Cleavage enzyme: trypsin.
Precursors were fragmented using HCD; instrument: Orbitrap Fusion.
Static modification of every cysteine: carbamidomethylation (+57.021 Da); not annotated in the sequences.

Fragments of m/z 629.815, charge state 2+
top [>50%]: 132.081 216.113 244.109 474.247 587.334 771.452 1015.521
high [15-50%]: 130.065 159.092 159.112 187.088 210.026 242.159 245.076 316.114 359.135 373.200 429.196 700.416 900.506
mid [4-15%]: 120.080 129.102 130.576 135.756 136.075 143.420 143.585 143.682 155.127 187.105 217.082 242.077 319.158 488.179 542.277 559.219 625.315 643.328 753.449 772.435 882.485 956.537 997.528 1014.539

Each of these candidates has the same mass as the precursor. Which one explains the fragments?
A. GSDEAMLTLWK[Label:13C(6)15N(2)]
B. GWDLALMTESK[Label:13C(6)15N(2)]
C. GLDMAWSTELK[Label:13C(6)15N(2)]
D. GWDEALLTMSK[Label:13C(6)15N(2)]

D, peptide GWDEALLTMSK[Label:13C(6)15N(2)]. Matched b and y ion counts: 1 for A, 6 for B, 1 for C and 13 for D.

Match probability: 99%
Ion assignments: y1 at 155.13 | y2 at 242.16 | y3 at 373.20 | y4 at 474.25 | y5 at 587.33 | y6 at 700.42 | y7 at 771.45 | y8 at 900.51 | y9 at 1015.52 | b2 at 244.11 | b3 at 359.14 | b4 at 488.18 | b5 at 559.22 | y7-H2O at 753.45 | y8-H2O at 882.49 | a2 at 216.11 | int DE-CO at 217.08 | int DE at 245.08 | int DEA at 316.11 | int DEAL at 429.20 | W immonium at 159.09